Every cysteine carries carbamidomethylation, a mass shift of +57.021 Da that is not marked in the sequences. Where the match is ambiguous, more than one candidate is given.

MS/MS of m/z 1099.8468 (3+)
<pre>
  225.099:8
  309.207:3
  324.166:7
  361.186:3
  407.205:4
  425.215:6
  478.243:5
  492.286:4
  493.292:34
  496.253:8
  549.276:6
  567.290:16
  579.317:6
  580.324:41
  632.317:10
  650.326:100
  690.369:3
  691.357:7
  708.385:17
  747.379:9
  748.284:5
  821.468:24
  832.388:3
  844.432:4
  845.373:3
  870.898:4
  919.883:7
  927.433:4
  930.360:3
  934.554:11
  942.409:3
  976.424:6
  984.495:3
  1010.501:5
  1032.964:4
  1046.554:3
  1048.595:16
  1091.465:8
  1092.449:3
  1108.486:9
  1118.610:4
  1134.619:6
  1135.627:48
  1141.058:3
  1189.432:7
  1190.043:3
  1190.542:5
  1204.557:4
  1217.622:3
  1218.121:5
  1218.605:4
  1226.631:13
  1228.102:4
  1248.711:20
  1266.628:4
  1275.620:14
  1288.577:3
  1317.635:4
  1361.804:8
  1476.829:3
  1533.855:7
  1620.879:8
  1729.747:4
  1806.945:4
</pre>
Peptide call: HSVTAAT(+79.97)PPPS(+79.97)PTSGESGDLLSNLLQSPSSAK(+4.03)
How sure: 95%
Modified residues: phosphorylation on T7, phosphorylation on S11 and a SILAC label on K32
Formula: C133H215[2H]4N37O56P2
Error: +1.0 ppm
Cleavages seen: 21 of 31
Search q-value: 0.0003
Protein's organism: Homo sapiens
Measured neutral mass: 3296.519 Da
Order not shown by the fragments: H1-S2, P10-S14, G15-E16, P28-S29, S30-K32
Fragment annotation:
<pre>
  225.099:8 <b2>
  309.207:3 <y3>
  324.166:7 <b3>
  361.186:3 <unknown>
  407.205:4 <b4-H2O>
  425.215:6 <b4>
  478.243:5 <b5-H2O>
  492.286:4 <unknown>
  493.292:34 <y5>
  496.253:8 <b5>
  549.276:6 <b6-H2O>
  567.290:16 <b6>
  579.317:6 <unknown>
  580.324:41 <y6>
  632.317:10 <unknown>
  650.326:100 <b7-H3PO4>
  690.369:3 <y7-H2O>
  691.357:7 <y7-NH3>
  708.385:17 <y7>
  747.379:9 <b8-H3PO4>
  748.284:5 <unknown>
  821.468:24 <y8>
  832.388:3 <unknown>
  844.432:4 <b9-H3PO4>
  845.373:3 <unknown>
  870.898:4 <unknown>
  919.883:7 <b19-H3PO4++>
  927.433:4 <unknown>
  930.360:3 <unknown>
  934.554:11 <y9>
  942.409:3 <b9>
  976.424:6 <b20-H3PO4++>
  984.495:3 <unknown>
  1010.501:5 <unknown>
  1032.964:4 <b21-H3PO4++>
  1046.554:3 <unknown>
  1048.595:16 <y10>
  1091.465:8 <unknown>
  1092.449:3 <unknown>
  1108.486:9 <b11-H3PO4>
  1118.610:4 <y11-NH3>
  1134.619:6 <unknown>
  1135.627:48 <y11>
  1141.058:3 <unknown>
  1189.432:7 <unknown>
  1190.043:3 <b24-H3PO4++>
  1190.542:5 <b24-H3PO4++ iso1>
  1204.557:4 <unknown>
  1217.622:3 <unknown>
  1218.121:5 <unknown>
  1218.605:4 <unknown>
  1226.631:13 <y25-H3PO4++>
  1228.102:4 <unknown>
  1248.711:20 <y12>
  1266.628:4 <unknown>
  1275.620:14 <y25++>
  1288.577:3 <unknown>
  1317.635:4 <unknown>
  1361.804:8 <y13>
  1476.829:3 <y14>
  1533.855:7 <y15>
  1620.879:8 <y16>
  1729.747:4 <unknown>
  1806.945:4 <y18>
</pre>

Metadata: Origin (species): Homo sapiens. Protein digestion was performed with trypsin. MS instrument: Q Exactive HF-X | fragmentation: HCD.